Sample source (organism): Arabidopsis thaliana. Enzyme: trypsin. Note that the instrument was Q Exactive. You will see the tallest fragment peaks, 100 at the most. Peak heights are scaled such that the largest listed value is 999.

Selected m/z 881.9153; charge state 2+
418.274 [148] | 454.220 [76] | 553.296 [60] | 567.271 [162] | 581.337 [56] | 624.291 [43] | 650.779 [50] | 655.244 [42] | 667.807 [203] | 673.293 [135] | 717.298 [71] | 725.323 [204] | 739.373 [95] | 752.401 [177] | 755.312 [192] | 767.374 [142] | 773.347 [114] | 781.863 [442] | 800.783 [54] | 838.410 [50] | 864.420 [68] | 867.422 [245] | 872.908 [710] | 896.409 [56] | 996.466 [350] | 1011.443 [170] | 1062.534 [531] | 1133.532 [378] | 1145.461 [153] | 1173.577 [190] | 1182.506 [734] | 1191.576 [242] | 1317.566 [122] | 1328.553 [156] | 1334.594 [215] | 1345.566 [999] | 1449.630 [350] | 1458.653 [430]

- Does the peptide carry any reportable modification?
  None.

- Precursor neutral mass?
  Evaluating 2 × (m/z − 1.00728) gives 1761.816 Da.

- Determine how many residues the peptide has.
  Length: 16 residues.

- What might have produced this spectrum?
  SLLDSNHEDGNYISAK
Probability correct: 99%
Not ruled out: n/a

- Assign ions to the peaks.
  y(4) (418.274), y(10)++ (567.271), y(5) (581.337), y(11)++ (624.291), y(12)++ (667.807), b(12)++ (673.293), y(13)++ (725.323), a(7) (739.373), y(7) (752.401), b(7) (767.374), b(14)++ (773.347), y(14)++ (781.863), y(15)++ (838.410), y(8) (867.422), p-H2O++ (872.908), b(8) (896.409), y(9) (996.466), b(9) (1011.443), y(10) (1133.532), b(11) (1182.506), y(12)-NH3 (1317.566), b(12)-NH3 (1328.553), y(12) (1334.594), b(12) (1345.566), y(13) (1449.630), b(13) (1458.653)

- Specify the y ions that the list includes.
  y4, y5, y7, y8, y9, y10, y11, y12, y13, y14 and y15.